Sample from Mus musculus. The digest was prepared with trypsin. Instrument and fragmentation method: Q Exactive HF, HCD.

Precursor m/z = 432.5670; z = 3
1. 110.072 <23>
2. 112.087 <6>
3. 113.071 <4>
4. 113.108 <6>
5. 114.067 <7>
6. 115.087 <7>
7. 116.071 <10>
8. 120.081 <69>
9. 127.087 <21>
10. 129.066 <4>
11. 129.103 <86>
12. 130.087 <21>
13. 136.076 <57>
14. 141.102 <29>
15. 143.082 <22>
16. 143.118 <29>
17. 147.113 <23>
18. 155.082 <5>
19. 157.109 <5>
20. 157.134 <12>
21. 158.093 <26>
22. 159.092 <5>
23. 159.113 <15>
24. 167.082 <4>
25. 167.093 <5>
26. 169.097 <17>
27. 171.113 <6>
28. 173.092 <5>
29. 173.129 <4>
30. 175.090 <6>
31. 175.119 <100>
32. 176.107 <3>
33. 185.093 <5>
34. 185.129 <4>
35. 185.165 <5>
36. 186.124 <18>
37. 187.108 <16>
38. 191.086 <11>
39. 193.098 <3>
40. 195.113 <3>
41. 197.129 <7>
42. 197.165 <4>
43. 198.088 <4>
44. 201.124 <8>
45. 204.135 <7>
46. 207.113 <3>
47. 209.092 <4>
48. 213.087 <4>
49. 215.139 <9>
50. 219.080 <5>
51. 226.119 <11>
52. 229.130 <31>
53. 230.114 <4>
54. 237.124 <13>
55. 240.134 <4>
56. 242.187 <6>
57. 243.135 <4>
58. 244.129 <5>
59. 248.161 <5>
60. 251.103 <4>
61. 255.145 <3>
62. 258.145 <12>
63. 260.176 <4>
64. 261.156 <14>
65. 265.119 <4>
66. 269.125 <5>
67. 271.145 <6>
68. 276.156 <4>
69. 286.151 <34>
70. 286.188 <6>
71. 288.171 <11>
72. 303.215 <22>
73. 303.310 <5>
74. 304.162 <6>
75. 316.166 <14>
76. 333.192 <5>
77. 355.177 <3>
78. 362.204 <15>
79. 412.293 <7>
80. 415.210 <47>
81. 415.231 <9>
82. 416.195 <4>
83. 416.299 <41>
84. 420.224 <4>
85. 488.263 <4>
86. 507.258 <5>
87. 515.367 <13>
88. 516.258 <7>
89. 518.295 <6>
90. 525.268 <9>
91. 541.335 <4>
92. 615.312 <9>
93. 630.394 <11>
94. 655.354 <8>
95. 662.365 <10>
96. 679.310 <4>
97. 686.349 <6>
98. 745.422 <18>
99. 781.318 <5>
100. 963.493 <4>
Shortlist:
1. FK(+57.02)SMDDVIKR - 0.55
2. (+57.02)-FKSMDDVIKR - 0.20
Localization is not certain.
Observed mass: 1294.679 Da
Fragment matches (top candidate): y1 (175.119); imm(F) (120.081); y3 (416.299); y1-NH3 (158.093); y2 (303.215); y6 (745.422); b2-NH3 (316.166); y4 (515.367); y5 (630.394); imm(R-NH3) (112.087); y2-NH3 (286.188); y1-H2O (157.109); b6 (781.318); b2 (333.192); b3 (420.224); y8 (963.493)